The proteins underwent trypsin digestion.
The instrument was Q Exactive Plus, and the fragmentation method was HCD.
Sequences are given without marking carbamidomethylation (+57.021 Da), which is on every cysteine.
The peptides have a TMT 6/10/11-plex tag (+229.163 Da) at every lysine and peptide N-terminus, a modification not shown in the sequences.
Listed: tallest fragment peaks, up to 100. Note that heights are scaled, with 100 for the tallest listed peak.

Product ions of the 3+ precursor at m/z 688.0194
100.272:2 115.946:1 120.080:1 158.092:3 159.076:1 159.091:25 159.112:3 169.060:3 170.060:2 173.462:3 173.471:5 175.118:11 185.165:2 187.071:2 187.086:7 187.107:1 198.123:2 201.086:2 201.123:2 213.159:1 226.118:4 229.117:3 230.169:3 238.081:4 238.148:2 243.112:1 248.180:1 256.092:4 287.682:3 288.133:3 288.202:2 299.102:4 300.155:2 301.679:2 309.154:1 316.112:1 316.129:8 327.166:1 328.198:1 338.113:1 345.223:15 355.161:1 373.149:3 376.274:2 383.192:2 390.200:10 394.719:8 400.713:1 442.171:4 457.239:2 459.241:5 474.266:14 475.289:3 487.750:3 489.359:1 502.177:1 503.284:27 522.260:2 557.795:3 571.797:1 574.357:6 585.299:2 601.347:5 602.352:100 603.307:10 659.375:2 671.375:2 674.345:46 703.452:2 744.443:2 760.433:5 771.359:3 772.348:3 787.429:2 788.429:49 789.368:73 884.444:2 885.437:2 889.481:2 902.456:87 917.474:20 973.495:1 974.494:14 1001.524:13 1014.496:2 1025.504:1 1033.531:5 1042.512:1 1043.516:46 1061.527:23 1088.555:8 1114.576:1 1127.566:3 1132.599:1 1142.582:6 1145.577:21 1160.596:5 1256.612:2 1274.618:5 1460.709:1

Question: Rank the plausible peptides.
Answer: CLVWEGSVLDAEEGIR
Estimated probability: 0.99

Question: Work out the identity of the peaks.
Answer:
* 158.092 = y1-17
* 159.076 = int EG-28
* 159.091 = immonium W
* 159.112 = int SV-28
* 169.060 = int EG-18
* 175.118 = y1
* 185.165 = int LV-28
* 187.071 = int EG
* 187.107 = int SV
* 201.086 = int AE
* 201.123 = int LD-28
* 213.159 = int LV
* 229.117 = int LD
* 230.169 = intact tag
* 288.133 = int WE-28
* 288.202 = y2
* 300.155 = int LDA
* 316.112 = int DAE
* 316.129 = int WE
* 328.198 = y3-17
* 345.223 = y3
* 373.149 = int WEG
* 390.200 = b1
* 457.239 = y4-17
* 474.266 = y4
* 475.289 = a2
* 503.284 = b2
* 574.357 = a3
* 585.299 = y5-18
* 602.352 = b3
* 603.307 = y5
* 674.345 = y6
* 760.433 = a4
* 771.359 = y7-18
* 772.348 = y7-17
* 788.429 = b4
* 789.368 = y7
* 884.444 = y8-18
* 885.437 = y8-17
* 889.481 = a5
* 902.456 = y8
* 917.474 = b5
* 974.494 = b6
* 1001.524 = y9
* 1033.531 = a7
* 1043.516 = b7-18
* 1061.527 = b7
* 1088.555 = y10
* 1127.566 = y11-18
* 1132.599 = a8
* 1142.582 = b8-18
* 1145.577 = y11
* 1160.596 = b8
* 1256.612 = y12-18
* 1274.618 = y12
* 1460.709 = y13

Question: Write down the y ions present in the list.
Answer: y1, y2, y3, y4, y5, y6, y7, y8, y9, y10, y11, y12 and y13.